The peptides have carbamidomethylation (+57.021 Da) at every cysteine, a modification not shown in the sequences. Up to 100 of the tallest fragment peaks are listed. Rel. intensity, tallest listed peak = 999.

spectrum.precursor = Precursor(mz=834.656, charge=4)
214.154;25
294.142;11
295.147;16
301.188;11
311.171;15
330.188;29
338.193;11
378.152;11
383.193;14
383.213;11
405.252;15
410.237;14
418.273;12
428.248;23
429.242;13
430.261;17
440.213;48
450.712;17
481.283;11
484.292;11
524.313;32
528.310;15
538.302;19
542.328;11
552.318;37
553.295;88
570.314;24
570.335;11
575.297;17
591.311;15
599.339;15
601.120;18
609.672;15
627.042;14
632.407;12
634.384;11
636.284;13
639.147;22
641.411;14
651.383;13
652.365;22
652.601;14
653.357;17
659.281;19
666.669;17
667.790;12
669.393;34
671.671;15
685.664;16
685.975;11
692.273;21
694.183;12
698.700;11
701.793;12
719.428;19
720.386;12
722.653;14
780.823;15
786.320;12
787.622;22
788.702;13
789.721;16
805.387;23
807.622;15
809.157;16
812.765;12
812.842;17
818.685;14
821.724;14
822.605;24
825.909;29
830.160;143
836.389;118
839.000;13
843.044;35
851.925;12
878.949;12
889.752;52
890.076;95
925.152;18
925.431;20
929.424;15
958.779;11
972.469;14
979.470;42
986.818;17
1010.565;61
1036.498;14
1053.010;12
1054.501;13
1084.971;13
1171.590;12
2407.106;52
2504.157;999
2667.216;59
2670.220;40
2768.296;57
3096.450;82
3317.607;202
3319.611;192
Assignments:
719.43 → y7
1010.57 → y10 +PGH
972.47 → y18²⁺
1036.50 → y19²⁺ +Q
2407.11 → y22 +N[Deamidated]GY
2504.16 → y23 +P
2667.22 → y24 +Y
889.75 → y24³⁺
979.47 → y27³⁺ +GIV
669.39 → b7
311.17 → b3-H2O
383.19 → b4-NH3
440.21 → b5-NH3
552.32 → b6-H2O
553.30 → b6-NH3
651.38 → b7-H2O
652.37 → b7-NH3
214.15 → a2
301.19 → a3
830.16 → prec-H2O⁴⁺
Call: QLSAGIVYPN[Deamidated]GYQSHAFTETCPGHSTLLTGK [0.85]; other [0.15]
Modified residues: deamidation on N10
Elemental formula: C147H223N39O48S
Bond coverage: 8 of 30
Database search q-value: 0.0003
Precursor neutral mass: 3334.595 Da
Stretches of unproven order: Q1-A4, G5-V7, N10-Y12, S14-C21, P22-H24, S25-K31

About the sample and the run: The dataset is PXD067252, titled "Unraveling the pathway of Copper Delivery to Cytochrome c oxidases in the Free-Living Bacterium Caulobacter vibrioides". Organism: Caulobacter vibrioides NA1000. Conditions of this sample: strain: NA1000; material: whole cells. For digestion, trypsin was used. Instrument: timsTOF Pro.